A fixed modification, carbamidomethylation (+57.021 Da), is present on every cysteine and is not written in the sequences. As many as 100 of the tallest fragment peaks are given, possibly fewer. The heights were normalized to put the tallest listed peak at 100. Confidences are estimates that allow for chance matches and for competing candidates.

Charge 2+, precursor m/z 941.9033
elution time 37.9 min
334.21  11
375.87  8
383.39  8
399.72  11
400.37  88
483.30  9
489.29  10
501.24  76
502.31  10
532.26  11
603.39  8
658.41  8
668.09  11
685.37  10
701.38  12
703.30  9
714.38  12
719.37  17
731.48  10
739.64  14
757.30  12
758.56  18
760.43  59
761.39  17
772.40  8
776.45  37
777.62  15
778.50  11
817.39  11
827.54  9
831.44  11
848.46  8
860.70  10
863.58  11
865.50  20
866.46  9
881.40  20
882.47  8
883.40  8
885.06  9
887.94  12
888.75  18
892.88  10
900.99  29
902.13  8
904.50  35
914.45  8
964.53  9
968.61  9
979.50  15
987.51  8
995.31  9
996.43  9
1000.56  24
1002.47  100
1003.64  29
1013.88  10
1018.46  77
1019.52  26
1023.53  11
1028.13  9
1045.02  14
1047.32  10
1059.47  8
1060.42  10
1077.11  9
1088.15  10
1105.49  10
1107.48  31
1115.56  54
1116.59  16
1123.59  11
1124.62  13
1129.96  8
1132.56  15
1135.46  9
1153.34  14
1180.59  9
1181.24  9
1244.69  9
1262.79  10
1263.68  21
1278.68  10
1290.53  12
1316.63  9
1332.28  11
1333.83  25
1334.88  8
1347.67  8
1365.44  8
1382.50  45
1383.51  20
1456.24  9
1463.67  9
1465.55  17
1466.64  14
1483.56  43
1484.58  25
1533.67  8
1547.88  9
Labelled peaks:
400.37 y3 +PQR
501.24 y4 +T
719.37 y5 +W(+31.99)
776.45 y6 +G
904.50 y7 +Q
1018.46 y8 +N
1262.79 y10 +MI
1333.83 y11 +A
334.21 b3 +M(+15.99)DA
865.50 b8
979.50 b9 +N
1107.48 b10 +Q
1382.50 b12 +GW(+31.99)
1483.56 b13 +T
483.30 y4-H2O
701.38 y5-H2O
532.26 b5-H2O
603.39 b6-H2O
1465.55 b13-H2O
502.31 y4 13C
777.62 y6 13C
866.46 b8 13C
1019.52 y8 13C
1334.88 y11 13C
1383.51 b12 13C
1484.58 b13 13C
Suggested sequence: M(+15.99)DASEAMINQGW(+31.99)TPQR (90%)
Elemental formula: C76H119N23O29S2 | Calculated monoisotopic mass: 1881.7985 Da | Error: -3.5 ppm | Explained intensity: 41% | Bond coverage: 9 of 15 | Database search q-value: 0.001 | Neutral mass: 1881.792 Da | Residues whose order the peaks leave open: M1-A3, S4-E5, M7-I8, P14-R16

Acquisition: Taxon: Sus scrofa domesticus. The study characterises the proteomes of boar epididymal spermatozoa, ejaculated spermatozoa and seminal plasma to identify seminal plasma proteins bound to ejaculated sperm. Pooled samples from several boars were separated by SDS-PAGE into 20 gel bands each, and each band was analysed by nanoLC-MS/MS, in technical triplicate for the sperm samples. Sample conditions: strain: Pietrain; material: ejaculated spermatozoa; health: mature fertile; fraction: gel band 3; extract: SDS extraction, SDS-PAGE in-gel tryptic digest. Digestion of the proteins employed trypsin. Data were collected with CID fragmentation on LTQ Orbitrap Velos. Fragments were measured at unit resolution, so match them within 0.5 m/z.